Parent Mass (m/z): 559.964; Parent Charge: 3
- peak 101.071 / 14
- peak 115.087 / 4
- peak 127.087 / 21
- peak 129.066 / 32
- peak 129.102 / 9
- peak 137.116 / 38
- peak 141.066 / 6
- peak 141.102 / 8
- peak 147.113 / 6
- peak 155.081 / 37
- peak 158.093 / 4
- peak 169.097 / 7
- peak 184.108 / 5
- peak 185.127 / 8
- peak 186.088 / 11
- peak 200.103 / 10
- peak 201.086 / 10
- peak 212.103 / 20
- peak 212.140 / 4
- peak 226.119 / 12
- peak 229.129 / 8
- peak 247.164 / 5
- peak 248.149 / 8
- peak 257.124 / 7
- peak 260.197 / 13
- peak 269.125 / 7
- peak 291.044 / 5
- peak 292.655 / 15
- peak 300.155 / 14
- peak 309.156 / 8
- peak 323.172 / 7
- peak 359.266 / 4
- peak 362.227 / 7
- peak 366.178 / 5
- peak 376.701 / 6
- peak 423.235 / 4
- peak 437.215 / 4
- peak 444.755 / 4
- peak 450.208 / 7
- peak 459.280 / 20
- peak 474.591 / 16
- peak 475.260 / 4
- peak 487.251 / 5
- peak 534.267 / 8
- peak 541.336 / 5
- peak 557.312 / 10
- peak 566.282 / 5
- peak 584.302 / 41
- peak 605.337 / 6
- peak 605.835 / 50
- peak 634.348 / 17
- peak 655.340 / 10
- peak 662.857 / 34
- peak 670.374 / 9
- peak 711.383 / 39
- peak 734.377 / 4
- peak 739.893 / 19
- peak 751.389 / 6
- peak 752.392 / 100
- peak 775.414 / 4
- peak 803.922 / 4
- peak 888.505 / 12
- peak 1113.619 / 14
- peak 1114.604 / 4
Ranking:
- AGAGPGGPPQK[+8.0142]PAPSSQR[+10.0083], probability 99%
Formula: C58[13C]12H114N18[15N]6O23 | Monoisotopic mass: 1676.8713 Da | Explained intensity: 76% | Taxon: Homo sapiens
Labelled peaks:
101.071: a2
127.087: int. GP-CO
129.066: b2
141.102: int. PA-CO
155.081: int. GP
169.097: int. PA
185.127: y1
186.088: int. GAG
200.103: b3
212.103: int. GPG
226.119: int. PQ
229.129: a4
257.124: b4
269.125: int. GPGG
292.655: y5²⁺
309.156: int. PGGP
323.172: int. PPQ
362.227: int. PQK[+8.0142]
376.701: y7²⁺
444.755: y8²⁺
450.208: b7-H2O
459.280: int. PPQK[+8.0142]
487.251: y4
534.267: int. PGGPPQ
557.312: y10²⁺
584.302: y5
605.835: y11²⁺
634.348: y12²⁺
655.340: y6
662.857: y13²⁺
711.383: y14²⁺
734.377: y7-H2O
739.893: y15²⁺
752.392: y7
775.414: y16²⁺
803.922: y17²⁺
888.505: y8
1113.619: y10

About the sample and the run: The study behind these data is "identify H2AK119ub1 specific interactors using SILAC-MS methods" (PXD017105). Organism of origin: Homo sapiens. The protein sample was treated with trypsin for digestion. Acquisition: HCD on Q Exactive.